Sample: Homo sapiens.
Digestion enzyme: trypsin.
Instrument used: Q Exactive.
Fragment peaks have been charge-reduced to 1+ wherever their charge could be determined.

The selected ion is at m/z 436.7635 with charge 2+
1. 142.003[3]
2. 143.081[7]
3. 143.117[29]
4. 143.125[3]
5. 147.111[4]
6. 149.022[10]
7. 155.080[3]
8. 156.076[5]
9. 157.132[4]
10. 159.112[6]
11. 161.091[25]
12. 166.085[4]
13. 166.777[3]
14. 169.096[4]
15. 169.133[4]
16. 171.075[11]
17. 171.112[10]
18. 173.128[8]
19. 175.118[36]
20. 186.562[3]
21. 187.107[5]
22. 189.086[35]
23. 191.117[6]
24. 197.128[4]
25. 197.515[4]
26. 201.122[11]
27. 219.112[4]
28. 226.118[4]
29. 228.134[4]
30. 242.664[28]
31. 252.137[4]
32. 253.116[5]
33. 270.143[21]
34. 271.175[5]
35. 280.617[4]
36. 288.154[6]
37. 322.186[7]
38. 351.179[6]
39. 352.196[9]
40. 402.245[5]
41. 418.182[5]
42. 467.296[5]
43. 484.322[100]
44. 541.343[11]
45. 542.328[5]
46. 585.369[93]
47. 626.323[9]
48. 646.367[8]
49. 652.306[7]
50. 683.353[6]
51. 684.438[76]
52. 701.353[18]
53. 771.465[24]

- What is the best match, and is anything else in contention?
  * TSVTPVLR | 99%

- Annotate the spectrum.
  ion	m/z
y4	484.322
y5	585.369
y6	684.438
y1	175.118
b2	189.086
y4²⁺	242.664
a2	161.091
y7	771.465
b3-H2O	270.143
int VT	201.122
b2-H2O	171.075
int VT-CO	173.128
int SV-CO	159.112
b3	288.154
int SV	187.107
y4-NH3	467.296
y2-NH3	271.175
int PV-CO	169.133
int PV	197.128
int SV-H2O	169.096